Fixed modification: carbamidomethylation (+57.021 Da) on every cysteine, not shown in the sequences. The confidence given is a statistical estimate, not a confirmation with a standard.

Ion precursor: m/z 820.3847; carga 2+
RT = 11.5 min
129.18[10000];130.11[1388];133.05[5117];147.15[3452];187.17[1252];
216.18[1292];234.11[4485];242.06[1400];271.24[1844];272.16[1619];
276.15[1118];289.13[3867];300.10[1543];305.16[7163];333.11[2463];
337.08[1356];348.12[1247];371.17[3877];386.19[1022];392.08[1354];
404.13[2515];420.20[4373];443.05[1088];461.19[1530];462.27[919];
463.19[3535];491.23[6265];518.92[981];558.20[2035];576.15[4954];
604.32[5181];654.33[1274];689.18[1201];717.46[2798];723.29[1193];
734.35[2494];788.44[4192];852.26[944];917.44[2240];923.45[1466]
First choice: GDCKDFEALLADASK, 0.99
Error: -0.7 ppm
Intensity explained: 66%
Identified fragments:
- y1, 147.15
- y2, 234.11
- y3, 305.16
- y4, 420.20
- y5, 491.23
- y6, 604.32
- y7, 717.46
- y8, 788.44
- y9, 917.44
- y12++, 654.33
- y13++, 734.35
- b3, 333.11
- b4, 461.19
- b5, 576.15
- b6, 723.29
- b7, 852.26
- b8, 923.45
- b9++, 518.92
- y1-H2O, 129.18
- y2-H2O, 216.18
- b5-H2O, 558.20

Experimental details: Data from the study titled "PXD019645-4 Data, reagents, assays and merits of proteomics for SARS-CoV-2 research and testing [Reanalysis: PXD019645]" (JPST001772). Protease for the digest: trypsin. What were the spectra measured on? Orbitrap Fusion Lumos. Fragment m/z values are accurate only to about 0.5.